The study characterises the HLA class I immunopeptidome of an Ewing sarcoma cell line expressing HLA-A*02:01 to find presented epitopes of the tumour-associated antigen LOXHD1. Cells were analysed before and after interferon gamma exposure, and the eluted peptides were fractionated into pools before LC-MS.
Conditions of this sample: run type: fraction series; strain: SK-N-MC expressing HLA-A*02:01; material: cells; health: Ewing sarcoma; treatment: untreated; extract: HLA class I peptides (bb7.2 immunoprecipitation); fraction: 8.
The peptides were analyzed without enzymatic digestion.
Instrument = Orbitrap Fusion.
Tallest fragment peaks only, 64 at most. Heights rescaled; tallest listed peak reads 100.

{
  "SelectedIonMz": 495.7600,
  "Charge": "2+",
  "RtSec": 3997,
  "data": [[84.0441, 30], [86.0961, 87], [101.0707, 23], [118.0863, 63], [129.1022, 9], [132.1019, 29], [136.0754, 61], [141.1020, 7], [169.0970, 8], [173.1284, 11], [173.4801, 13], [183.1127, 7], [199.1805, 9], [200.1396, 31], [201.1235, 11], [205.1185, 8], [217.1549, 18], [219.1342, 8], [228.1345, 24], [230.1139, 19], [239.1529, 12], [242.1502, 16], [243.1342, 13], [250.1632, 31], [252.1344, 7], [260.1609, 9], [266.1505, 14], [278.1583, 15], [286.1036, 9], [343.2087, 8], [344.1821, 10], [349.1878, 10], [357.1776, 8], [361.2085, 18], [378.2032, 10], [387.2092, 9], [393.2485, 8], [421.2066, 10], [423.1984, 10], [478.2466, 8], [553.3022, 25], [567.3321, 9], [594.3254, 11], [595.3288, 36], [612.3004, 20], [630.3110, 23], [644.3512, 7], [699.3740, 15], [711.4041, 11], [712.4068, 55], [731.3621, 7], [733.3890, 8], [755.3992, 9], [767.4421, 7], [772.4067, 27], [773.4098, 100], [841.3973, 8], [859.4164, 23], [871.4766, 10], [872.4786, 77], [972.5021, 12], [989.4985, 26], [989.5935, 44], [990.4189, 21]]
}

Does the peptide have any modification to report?
Negative.

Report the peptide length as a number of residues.
Peptide length = 9 residues.

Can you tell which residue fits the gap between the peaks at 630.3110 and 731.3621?
Here the gap is 101.0511, a match for threonine (T) with its residue mass of 101.0477.

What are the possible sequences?
NLDSTVTQL
Confidence: very strong, 98%

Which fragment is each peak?
84.04 -> Q-NH3 immonium, 86.10 -> L/I immonium, 101.07 -> Q immonium, 132.10 -> y(1), 200.14 -> a(2), 228.13 -> b(2), 242.15 -> y(2)-H2O, 243.13 -> y(2)-NH3, 260.16 -> y(2), 344.18 -> y(3)-NH3, 361.21 -> y(3), 612.30 -> b(6)-H2O, 630.31 -> b(6), 731.36 -> b(7), 859.42 -> b(8)

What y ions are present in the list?
y1, y2 and y3.

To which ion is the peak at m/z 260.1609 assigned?
The ion observed at m/z 260.1609 is y(2). It represents the last 2 residues (QL), charge 1+.